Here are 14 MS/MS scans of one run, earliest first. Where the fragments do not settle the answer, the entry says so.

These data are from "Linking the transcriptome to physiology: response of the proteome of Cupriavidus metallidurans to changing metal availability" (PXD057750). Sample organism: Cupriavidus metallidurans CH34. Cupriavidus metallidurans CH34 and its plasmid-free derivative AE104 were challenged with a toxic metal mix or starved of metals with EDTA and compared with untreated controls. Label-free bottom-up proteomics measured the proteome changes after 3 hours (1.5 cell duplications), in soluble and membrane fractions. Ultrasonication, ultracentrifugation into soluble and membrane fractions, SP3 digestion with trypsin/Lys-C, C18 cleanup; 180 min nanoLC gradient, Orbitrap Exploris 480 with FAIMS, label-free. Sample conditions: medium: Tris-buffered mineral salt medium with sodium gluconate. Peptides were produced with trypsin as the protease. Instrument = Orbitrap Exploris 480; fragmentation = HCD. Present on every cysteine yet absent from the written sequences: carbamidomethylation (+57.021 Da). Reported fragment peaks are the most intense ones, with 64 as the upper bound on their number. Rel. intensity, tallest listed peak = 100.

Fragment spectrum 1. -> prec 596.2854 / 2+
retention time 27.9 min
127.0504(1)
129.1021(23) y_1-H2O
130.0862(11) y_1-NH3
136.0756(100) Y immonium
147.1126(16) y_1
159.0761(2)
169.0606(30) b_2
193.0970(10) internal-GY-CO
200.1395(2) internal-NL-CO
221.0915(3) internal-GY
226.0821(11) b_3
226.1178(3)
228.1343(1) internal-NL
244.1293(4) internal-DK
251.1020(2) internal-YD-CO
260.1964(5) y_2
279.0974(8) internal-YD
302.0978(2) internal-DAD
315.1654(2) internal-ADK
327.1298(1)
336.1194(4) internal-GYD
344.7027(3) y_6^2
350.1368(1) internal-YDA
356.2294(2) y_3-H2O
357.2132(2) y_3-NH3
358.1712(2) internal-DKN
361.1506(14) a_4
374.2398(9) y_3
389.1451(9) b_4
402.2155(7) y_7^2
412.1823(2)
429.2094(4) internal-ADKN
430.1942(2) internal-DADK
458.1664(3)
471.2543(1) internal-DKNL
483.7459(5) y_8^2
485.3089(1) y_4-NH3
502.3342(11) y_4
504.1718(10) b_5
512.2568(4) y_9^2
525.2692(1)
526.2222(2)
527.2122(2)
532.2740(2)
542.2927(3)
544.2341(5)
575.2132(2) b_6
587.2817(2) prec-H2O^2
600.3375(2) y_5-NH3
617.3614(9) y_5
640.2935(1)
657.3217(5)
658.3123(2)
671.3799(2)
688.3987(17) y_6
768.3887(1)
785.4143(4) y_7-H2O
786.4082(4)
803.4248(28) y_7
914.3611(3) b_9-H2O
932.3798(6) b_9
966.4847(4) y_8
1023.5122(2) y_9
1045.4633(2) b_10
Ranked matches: {"AN[Ammonia-loss]GYDADKNLK": "more likely than not, 75%"}

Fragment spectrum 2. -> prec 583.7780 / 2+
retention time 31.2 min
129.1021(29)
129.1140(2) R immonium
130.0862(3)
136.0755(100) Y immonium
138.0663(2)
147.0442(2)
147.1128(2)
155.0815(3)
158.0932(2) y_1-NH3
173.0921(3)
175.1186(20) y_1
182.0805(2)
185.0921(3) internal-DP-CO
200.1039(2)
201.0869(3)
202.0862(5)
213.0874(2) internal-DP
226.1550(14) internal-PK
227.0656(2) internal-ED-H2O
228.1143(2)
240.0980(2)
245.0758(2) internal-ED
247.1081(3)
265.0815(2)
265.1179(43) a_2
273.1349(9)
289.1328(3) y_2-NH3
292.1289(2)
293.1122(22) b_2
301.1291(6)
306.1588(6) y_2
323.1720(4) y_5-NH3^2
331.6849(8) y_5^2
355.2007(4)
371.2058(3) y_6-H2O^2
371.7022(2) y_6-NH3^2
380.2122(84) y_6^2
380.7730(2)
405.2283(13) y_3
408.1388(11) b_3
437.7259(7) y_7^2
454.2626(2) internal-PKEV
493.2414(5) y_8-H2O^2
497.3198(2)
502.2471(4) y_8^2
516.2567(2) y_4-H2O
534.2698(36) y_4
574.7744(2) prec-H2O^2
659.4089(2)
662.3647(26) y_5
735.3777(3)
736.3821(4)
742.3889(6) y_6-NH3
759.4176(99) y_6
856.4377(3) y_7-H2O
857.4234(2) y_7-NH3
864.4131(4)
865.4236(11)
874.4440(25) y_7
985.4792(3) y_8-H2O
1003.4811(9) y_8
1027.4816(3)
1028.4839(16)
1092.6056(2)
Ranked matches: {"YEDPKEVMR": "almost certain, 99%"}
Mods: none | Organism: Cupriavidus metallidurans | Termini: one end was not made by the enzyme | Residues whose order the peaks leave open: none

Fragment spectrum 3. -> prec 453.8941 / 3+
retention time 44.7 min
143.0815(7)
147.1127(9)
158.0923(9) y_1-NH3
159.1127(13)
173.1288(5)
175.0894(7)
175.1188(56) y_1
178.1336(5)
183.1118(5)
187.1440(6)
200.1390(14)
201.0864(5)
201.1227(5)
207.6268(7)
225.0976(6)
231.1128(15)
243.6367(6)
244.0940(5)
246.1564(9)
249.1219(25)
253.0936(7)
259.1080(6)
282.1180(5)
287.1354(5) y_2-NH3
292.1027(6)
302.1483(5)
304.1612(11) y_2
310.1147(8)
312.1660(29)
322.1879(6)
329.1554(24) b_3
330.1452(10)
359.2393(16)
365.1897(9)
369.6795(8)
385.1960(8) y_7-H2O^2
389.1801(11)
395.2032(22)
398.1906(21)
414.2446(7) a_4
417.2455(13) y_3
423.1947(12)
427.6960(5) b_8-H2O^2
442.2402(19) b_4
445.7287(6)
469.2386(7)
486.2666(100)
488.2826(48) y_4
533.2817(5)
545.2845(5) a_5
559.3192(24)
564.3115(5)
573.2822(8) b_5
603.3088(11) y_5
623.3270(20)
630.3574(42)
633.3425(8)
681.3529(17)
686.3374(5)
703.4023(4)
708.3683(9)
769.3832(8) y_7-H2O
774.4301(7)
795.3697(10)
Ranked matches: {"GRDIMTT[Dehydrated]DALER": "about even, 60%", "GRDIMT[Dehydrated]TDALER": "less likely, 25%"}
Organism: Cupriavidus metallidurans

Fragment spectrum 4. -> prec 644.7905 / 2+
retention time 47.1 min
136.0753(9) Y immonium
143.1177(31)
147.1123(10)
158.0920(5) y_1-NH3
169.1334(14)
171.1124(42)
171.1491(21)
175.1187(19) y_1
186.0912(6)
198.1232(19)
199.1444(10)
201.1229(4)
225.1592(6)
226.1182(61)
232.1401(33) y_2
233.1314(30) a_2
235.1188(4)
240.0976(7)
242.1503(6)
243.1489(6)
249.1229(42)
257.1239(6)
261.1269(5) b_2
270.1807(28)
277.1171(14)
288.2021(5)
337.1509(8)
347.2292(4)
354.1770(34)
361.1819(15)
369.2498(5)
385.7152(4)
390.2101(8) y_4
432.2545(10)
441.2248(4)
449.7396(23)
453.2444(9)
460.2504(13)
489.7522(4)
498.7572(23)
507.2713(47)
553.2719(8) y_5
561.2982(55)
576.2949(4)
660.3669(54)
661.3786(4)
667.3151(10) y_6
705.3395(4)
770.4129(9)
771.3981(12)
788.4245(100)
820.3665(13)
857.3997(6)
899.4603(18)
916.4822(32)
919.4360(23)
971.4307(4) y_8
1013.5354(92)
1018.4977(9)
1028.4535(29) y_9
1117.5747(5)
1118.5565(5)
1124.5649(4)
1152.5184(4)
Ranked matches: {"M[Oxidation]IGNW[Trp->Kynurenin]NYGTGR": "about even, 40%"}

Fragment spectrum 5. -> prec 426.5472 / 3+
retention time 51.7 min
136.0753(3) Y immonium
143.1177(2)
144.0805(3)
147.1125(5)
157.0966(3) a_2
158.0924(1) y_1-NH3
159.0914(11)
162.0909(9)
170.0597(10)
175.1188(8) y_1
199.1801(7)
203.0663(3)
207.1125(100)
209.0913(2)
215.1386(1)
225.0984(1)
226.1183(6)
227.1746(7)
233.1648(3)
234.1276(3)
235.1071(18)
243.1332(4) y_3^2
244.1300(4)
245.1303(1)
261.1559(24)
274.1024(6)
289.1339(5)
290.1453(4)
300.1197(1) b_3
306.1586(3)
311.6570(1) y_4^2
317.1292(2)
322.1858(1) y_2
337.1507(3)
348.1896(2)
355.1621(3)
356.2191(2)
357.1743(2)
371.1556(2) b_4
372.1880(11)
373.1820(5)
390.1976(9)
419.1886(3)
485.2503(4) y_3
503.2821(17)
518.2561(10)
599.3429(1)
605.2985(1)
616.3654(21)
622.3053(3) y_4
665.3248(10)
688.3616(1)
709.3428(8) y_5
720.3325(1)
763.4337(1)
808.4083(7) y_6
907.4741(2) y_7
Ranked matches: {"PSDAVVSHYFR": "highly likely, 90%"}
Mods: none | Organism: Cupriavidus metallidurans | Residues whose order the peaks leave open: P1-D3

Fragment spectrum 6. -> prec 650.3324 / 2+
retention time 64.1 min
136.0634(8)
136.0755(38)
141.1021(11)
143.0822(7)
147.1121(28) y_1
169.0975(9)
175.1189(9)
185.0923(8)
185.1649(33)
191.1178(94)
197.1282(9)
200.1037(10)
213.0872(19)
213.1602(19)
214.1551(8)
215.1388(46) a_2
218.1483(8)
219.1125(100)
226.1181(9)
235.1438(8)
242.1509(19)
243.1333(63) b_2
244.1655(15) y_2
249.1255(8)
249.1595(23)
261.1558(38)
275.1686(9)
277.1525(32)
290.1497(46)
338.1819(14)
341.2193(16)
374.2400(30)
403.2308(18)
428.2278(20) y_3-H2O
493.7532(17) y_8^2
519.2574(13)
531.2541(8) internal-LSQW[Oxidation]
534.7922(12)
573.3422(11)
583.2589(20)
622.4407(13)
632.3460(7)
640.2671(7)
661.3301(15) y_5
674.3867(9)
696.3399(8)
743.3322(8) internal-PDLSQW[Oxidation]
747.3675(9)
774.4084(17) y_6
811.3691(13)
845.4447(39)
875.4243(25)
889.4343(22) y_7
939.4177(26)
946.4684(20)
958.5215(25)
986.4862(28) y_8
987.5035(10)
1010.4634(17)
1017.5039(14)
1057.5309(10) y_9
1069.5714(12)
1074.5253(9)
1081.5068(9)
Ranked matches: {"LEAPDLSQW[Oxidation]PK": "more likely than not, 75%"}

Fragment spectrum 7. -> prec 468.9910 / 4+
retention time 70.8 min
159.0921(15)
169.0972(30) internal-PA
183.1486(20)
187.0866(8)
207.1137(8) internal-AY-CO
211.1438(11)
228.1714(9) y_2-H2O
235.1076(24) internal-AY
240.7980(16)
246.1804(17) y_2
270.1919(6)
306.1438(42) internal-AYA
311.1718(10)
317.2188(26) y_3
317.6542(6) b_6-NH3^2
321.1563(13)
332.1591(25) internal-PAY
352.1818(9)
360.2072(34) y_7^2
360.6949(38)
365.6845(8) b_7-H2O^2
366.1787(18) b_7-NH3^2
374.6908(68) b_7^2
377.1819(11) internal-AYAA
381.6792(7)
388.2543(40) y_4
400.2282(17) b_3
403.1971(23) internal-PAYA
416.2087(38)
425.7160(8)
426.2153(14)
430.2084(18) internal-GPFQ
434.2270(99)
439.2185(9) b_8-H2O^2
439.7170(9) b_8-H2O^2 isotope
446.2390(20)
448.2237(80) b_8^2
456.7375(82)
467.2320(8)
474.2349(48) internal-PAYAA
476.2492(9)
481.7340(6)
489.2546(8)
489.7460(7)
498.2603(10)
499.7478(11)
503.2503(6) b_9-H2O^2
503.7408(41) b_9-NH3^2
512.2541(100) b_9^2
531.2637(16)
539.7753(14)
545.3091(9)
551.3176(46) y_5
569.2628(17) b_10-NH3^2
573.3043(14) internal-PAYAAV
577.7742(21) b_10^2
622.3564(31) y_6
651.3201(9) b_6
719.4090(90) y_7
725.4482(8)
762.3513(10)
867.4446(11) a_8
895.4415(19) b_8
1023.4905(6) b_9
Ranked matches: {"KRDPN[Ammonia-loss]GPFQMPAYAAVK": "more likely than not, 70%"}

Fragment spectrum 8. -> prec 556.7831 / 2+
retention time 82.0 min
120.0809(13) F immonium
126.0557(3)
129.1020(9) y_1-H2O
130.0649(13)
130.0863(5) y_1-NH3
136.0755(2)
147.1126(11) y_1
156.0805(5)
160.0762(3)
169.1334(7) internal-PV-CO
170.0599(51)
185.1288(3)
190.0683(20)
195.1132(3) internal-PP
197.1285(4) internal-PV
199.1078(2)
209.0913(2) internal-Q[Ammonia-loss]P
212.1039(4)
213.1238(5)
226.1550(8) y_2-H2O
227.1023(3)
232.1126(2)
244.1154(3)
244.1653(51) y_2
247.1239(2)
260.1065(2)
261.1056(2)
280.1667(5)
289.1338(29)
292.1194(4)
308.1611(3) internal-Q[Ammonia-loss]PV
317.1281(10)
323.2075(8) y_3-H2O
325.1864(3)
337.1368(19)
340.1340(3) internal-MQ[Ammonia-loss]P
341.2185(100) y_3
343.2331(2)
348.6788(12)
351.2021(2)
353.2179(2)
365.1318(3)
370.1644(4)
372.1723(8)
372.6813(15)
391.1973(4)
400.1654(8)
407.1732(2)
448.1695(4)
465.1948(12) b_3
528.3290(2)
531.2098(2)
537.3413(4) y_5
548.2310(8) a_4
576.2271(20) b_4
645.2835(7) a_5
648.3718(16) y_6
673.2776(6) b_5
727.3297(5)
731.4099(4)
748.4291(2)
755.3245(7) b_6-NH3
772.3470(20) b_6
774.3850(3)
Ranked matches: {"WFMQ[Ammonia-loss]PVPPK": "more likely than not, 75%"}

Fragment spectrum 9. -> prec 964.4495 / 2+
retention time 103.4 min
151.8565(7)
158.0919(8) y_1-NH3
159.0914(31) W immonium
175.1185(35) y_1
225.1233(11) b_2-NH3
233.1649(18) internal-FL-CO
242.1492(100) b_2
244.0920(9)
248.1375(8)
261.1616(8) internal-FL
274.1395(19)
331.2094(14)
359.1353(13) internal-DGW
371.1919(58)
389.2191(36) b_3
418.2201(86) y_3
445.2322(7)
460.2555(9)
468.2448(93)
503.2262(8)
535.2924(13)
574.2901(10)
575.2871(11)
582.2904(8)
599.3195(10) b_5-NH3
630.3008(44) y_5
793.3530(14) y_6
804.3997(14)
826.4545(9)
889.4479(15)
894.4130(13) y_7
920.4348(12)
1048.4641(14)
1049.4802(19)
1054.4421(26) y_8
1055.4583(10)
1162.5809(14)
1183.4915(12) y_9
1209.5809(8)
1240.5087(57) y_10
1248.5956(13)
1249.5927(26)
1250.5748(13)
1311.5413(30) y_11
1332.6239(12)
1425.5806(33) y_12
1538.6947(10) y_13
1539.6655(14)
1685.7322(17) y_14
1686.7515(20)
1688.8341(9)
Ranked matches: {"LQFLNAGECTYPDGWR via the M+1 peak": "almost certain, 99%"}
Mods: only the fixed ones | Organism: Cupriavidus metallidurans | Residues whose order the peaks leave open: L1-Q2, P12-D13, G14-W15

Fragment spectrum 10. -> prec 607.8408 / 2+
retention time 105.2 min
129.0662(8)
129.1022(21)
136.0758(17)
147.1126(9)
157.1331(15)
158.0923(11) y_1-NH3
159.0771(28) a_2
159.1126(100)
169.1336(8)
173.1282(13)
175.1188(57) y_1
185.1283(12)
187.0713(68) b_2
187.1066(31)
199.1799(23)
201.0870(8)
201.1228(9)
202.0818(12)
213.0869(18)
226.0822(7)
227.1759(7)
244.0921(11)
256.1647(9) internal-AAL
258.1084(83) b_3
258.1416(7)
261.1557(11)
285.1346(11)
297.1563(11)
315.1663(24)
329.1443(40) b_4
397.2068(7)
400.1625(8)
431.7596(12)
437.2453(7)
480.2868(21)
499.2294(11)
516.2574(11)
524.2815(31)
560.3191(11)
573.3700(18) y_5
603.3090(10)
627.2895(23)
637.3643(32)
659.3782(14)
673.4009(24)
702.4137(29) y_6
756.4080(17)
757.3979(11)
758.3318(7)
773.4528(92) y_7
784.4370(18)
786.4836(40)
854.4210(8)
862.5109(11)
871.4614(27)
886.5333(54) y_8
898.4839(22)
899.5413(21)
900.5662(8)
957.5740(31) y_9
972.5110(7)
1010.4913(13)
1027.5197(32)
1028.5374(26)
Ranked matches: {"N[Deamidated]AAALAETLIAR": "almost certain, 98%"}
Mods: deamidation on N1 | Organism: Cupriavidus metallidurans | Residues whose order the peaks leave open: N1-A2, T8-A11

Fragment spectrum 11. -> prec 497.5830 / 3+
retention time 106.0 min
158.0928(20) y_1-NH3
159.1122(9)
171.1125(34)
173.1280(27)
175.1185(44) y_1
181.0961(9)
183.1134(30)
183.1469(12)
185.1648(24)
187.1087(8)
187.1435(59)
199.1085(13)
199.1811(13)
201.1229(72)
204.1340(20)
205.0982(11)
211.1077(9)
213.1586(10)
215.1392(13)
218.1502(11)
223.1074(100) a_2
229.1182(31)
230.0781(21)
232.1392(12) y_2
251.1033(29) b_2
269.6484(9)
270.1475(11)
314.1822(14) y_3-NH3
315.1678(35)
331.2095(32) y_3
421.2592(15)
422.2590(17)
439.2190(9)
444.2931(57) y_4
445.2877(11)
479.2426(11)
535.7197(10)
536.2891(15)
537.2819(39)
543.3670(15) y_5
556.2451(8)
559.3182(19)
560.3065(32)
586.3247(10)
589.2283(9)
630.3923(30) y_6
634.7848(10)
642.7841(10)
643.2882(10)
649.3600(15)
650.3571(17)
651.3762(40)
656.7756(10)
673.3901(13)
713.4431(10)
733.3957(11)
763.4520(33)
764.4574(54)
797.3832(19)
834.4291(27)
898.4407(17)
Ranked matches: {"SYLDYAM[Oxidation]SVIVGR via the M+1 peak": "almost certain, 99%"}
Mods: oxidation on M7 | Organism: Cupriavidus metallidurans | Residues whose order the peaks leave open: S1-Y2, L3-M7

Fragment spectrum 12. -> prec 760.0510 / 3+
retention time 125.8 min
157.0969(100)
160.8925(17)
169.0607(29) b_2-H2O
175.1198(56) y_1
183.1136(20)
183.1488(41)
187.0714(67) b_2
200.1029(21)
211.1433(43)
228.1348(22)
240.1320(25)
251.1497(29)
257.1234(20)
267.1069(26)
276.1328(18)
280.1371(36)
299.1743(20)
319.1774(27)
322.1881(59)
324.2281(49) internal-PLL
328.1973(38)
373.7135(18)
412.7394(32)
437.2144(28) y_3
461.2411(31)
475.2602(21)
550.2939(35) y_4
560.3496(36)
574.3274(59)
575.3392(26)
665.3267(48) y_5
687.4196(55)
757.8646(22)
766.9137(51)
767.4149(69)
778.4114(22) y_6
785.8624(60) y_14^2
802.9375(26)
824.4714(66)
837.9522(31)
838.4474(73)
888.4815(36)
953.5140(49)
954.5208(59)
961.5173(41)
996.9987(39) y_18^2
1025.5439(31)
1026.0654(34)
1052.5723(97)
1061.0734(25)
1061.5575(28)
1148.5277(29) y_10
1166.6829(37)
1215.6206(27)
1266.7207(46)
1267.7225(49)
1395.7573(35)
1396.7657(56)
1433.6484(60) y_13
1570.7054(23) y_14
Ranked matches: {"EGVPLLVHGEVT[Dehydrated]DGDIDIFDR": "about even, 40%", "EGVPLLVHGEVTD[Dehydrated]GDIDIFDR": "less likely, 25%", "EGVPLLVHGEVTDGD[Dehydrated]IDIFDR": "less likely, 25%"}
Organism: Cupriavidus metallidurans

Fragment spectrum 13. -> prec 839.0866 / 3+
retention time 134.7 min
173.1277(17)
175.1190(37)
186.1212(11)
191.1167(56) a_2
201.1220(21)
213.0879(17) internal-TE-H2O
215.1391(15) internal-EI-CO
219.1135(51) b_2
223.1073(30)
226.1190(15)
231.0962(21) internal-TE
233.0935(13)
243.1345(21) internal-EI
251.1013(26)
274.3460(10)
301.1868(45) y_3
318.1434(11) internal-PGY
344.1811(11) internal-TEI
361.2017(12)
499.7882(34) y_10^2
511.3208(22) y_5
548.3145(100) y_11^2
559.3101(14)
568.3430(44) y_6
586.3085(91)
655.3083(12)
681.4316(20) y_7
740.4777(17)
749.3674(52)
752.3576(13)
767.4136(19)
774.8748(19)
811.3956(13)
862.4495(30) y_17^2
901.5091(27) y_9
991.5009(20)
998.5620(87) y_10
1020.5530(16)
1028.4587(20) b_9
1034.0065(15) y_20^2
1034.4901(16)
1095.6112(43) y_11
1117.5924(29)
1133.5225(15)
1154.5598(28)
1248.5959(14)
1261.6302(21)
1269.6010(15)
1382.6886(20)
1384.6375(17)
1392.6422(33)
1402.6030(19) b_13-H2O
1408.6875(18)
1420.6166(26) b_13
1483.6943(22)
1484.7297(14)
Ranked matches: {"FATETEIVDTFGSPPGYLGPIGPK with a sodium ion in place of a proton (+21.982 Da); the site is not settled": "about even, 40%"}

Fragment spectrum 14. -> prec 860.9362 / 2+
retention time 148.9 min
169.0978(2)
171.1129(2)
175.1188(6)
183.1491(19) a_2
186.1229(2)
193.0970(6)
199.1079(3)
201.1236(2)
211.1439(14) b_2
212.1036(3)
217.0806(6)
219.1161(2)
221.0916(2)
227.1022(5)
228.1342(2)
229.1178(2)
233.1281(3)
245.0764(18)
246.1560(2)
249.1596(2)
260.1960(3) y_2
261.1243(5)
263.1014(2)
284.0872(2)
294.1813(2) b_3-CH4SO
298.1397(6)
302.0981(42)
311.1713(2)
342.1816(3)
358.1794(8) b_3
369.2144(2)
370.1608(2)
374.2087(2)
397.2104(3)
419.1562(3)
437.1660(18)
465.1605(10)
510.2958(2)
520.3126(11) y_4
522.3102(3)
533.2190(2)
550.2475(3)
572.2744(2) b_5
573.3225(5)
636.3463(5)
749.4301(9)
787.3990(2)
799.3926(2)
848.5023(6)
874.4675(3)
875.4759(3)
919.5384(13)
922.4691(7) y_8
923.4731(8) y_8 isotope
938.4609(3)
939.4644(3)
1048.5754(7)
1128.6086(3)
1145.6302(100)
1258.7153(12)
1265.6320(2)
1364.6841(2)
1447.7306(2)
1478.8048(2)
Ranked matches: {"PIM[Oxidation]VDNLPSSMPYIK": "about even, 60%"}